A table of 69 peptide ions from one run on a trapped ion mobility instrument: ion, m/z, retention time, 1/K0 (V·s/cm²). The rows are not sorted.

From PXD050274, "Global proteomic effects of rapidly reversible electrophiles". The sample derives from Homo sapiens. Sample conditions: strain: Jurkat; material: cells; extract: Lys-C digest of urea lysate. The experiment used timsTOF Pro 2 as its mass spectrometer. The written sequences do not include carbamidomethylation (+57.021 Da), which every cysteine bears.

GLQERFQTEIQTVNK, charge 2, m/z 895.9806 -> 1/K0 1.135, RT 28.8 min
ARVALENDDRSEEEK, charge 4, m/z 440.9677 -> 1/K0 0.747, RT 15.7 min
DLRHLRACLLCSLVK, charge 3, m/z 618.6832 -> 1/K0 0.901, RT 35.8 min
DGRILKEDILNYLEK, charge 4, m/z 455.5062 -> 1/K0 0.761, RT 38.2 min
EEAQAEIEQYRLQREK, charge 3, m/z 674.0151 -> 1/K0 0.905, RT 23.5 min
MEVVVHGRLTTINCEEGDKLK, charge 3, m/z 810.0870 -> 1/K0 1.025, RT 25.4 min
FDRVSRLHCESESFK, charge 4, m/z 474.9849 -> 1/K0 0.841, RT 20.0 min
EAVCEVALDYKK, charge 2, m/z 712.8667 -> 1/K0 1.003, RT 25.1 min
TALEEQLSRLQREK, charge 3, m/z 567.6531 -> 1/K0 0.839, RT 28.1 min
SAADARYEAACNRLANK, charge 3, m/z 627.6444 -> 1/K0 0.896, RT 19.5 min
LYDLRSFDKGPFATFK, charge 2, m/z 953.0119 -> 1/K0 1.165, RT 38.0 min
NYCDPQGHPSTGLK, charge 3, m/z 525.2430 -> 1/K0 0.841, RT 18.4 min
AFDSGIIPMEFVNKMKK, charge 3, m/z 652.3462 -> 1/K0 0.885, RT 38.2 min
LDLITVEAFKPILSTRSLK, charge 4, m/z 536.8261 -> 1/K0 0.865, RT 42.0 min
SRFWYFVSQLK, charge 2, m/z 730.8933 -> 1/K0 1.024, RT 39.0 min
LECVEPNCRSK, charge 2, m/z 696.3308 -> 1/K0 0.925, RT 16.3 min
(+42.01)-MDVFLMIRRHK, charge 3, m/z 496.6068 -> 1/K0 0.757, RT 39.2 min
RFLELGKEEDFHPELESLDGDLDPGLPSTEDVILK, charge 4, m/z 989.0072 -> 1/K0 1.014, RT 42.6 min
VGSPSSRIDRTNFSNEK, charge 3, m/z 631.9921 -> 1/K0 0.861, RT 19.0 min
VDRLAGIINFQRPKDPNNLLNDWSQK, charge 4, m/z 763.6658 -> 1/K0 0.963, RT 37.5 min
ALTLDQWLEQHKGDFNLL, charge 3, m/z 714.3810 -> 1/K0 0.929, RT 47.6 min
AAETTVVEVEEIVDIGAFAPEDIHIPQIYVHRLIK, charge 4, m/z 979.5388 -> 1/K0 1.098, RT 50.4 min
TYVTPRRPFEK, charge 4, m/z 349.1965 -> 1/K0 0.714, RT 19.7 min
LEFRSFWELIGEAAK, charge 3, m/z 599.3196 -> 1/K0 0.821, RT 49.3 min
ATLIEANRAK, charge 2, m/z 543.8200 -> 1/K0 0.908, RT 17.6 min
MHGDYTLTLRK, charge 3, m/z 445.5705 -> 1/K0 0.756, RT 22.2 min
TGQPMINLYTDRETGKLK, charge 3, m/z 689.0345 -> 1/K0 0.912, RT 27.7 min
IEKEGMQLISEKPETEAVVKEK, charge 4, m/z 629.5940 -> 1/K0 0.920, RT 25.5 min
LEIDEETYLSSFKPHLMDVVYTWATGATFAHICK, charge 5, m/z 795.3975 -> 1/K0 1.069, RT 51.3 min
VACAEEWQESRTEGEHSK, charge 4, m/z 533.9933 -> 1/K0 0.803, RT 18.5 min
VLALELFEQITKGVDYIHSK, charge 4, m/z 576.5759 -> 1/K0 0.847, RT 50.3 min
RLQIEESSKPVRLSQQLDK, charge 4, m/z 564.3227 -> 1/K0 0.899, RT 24.0 min
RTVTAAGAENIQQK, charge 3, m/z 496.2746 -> 1/K0 0.836, RT 16.7 min
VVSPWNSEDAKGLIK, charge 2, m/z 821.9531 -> 1/K0 1.116, RT 31.1 min
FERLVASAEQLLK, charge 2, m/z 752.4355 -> 1/K0 1.092, RT 35.8 min
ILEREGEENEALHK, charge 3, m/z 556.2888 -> 1/K0 0.838, RT 18.1 min
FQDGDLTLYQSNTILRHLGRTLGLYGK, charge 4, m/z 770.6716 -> 1/K0 0.994, RT 43.9 min
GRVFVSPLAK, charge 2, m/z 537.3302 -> 1/K0 0.901, RT 25.6 min
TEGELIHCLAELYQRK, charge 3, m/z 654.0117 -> 1/K0 0.912, RT 37.8 min
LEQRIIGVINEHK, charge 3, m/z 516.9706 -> 1/K0 0.838, RT 25.4 min
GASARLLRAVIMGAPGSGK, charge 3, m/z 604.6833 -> 1/K0 0.838, RT 31.0 min
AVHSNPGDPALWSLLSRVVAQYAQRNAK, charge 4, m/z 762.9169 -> 1/K0 1.024, RT 47.1 min
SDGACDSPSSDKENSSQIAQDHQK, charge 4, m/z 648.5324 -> 1/K0 0.854, RT 14.8 min
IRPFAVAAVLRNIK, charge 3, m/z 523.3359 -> 1/K0 0.868, RT 35.9 min
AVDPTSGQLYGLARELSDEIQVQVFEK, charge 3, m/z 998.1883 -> 1/K0 1.058, RT 53.1 min
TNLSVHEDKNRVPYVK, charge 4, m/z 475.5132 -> 1/K0 0.808, RT 20.9 min
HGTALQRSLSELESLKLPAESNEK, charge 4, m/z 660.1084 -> 1/K0 0.954, RT 36.3 min
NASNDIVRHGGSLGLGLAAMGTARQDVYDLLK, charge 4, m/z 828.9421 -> 1/K0 1.112, RT 43.6 min
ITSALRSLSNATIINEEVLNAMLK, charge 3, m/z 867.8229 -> 1/K0 1.132, RT 47.8 min
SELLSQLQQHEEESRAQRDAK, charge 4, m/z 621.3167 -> 1/K0 0.861, RT 24.4 min
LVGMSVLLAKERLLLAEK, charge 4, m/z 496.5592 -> 1/K0 0.807, RT 40.0 min
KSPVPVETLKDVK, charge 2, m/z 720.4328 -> 1/K0 1.000, RT 23.1 min
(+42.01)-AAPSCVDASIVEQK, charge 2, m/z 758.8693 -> 1/K0 1.057, RT 30.1 min
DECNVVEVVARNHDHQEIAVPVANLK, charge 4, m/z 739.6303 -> 1/K0 0.973, RT 33.7 min
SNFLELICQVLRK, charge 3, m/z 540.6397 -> 1/K0 0.807, RT 51.4 min
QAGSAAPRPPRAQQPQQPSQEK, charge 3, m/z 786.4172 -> 1/K0 0.929, RT 19.0 min
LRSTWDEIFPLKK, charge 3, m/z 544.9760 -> 1/K0 0.842, RT 34.5 min
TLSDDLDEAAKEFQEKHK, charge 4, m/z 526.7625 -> 1/K0 0.765, RT 33.2 min
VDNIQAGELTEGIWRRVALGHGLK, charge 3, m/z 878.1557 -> 1/K0 0.940, RT 38.8 min
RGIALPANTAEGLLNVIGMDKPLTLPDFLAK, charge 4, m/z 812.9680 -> 1/K0 1.063, RT 52.0 min
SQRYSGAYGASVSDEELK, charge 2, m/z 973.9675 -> 1/K0 1.121, RT 23.6 min
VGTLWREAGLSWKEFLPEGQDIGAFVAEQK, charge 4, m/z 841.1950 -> 1/K0 1.057, RT 46.5 min
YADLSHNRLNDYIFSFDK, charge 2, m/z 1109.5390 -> 1/K0 1.222, RT 37.7 min
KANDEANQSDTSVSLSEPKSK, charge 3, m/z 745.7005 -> 1/K0 0.987, RT 18.0 min
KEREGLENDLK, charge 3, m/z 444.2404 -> 1/K0 0.782, RT 16.6 min
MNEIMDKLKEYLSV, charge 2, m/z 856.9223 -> 1/K0 1.156, RT 42.5 min
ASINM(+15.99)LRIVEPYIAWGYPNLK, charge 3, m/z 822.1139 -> 1/K0 1.061, RT 43.8 min
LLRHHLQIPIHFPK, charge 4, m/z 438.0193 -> 1/K0 0.786, RT 28.0 min
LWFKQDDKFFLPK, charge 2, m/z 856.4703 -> 1/K0 1.125, RT 36.2 min